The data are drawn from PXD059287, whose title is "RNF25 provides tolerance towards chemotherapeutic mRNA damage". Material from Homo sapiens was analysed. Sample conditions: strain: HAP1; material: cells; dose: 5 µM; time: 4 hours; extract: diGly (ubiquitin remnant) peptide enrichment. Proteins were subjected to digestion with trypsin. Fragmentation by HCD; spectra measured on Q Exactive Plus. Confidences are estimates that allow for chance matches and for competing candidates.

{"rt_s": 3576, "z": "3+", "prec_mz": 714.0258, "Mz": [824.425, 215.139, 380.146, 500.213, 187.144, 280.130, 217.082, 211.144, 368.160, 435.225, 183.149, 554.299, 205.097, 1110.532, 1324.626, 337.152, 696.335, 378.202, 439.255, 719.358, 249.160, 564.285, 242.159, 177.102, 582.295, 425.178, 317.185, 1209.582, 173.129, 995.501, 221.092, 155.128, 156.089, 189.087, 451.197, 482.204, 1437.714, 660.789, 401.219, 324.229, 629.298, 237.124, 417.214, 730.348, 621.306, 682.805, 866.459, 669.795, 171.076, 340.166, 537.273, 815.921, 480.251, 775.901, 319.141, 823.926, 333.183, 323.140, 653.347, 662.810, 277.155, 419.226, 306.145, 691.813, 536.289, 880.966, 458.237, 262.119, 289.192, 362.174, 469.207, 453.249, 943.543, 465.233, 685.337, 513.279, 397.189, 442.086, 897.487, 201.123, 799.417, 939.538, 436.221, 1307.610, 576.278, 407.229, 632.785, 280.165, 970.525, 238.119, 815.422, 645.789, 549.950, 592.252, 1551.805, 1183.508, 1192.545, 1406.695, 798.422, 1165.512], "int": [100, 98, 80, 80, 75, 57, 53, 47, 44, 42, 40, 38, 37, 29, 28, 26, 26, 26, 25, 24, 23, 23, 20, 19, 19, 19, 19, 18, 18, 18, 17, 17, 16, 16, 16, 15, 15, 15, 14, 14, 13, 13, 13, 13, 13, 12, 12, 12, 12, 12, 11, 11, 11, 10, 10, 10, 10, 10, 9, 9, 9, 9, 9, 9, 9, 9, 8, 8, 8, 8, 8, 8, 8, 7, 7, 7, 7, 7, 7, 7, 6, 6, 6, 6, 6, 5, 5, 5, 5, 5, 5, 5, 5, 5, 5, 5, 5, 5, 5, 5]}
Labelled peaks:
155.128,y1 +K(+8)
242.159,y2 +S
458.237,y4 +SE
629.298,y6 +GN
730.348,y7 +T
866.459,y8 +K(+8)
995.501,y9 +E
1110.532,y10 +D
1209.582,y11 +V
1324.626,y12 +D
662.810,y12^2
1437.714,y13 +L
719.358,y13^2
775.901,y14^2 +L
824.425,y15^2 +P
880.966,y16^2 +I
217.082,b2 +TD
380.146,b3 +Y
177.102,y3-H2O^2
306.145,y6-H2O^2
1307.610,y12-NH3
815.422,y15-H2O^2
815.921,y15-NH3^2
189.087,a2
324.229,int. IPL
439.255,int. PLLD
Sequence: TDYIPLLDVDEK(+8)TGNSESK(+8) (confidence 99%)
Modified residues: a heavy SILAC label on K12 and a heavy SILAC label on K19; Theoretical neutral mass: 2139.0554 Da; Matched intensity: 32%; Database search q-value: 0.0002; Organism: Homo sapiens; Order not fixed by the main ion series: T1-D2, G14-N15, S16-E17